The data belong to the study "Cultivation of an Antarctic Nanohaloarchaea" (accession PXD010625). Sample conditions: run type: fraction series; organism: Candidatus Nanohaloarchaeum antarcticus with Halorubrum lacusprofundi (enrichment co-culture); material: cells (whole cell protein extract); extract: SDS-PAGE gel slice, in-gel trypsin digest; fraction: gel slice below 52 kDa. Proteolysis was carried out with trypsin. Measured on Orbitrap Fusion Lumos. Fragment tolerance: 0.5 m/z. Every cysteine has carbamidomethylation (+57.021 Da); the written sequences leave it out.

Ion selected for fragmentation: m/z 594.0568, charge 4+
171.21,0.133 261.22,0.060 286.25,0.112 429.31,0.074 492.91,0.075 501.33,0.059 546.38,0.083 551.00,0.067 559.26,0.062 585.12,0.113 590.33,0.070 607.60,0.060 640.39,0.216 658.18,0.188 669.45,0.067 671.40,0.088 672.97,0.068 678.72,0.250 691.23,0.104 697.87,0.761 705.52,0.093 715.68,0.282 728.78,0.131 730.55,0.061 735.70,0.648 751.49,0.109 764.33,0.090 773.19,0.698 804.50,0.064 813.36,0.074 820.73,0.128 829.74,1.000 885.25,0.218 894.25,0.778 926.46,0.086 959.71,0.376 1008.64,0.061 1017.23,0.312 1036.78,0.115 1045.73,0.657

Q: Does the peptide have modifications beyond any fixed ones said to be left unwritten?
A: No, there is none to report.

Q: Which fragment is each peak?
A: y9++ (551.00) | y10++ +L (607.60) | y11++ +T (658.18) | y12++ +D (715.68) | y13++ +D (773.19) | y14++ +L (829.74) | y15++ +E (894.25) | y16++ +M (959.71) | y16+++ (640.39) | y17++ +D (1017.23) | y17+++ (678.72) | y18++ +G (1045.73) | b2 +AV (171.21) | y14-H2O++ (820.73) | y15-H2O++ (885.25) | y18-H2O++ (1036.78) | b9-H2O (926.46) | a6 (559.26)

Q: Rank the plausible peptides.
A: AVLGDMELDDTLNKRQEINAK - almost certain

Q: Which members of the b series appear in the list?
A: b2.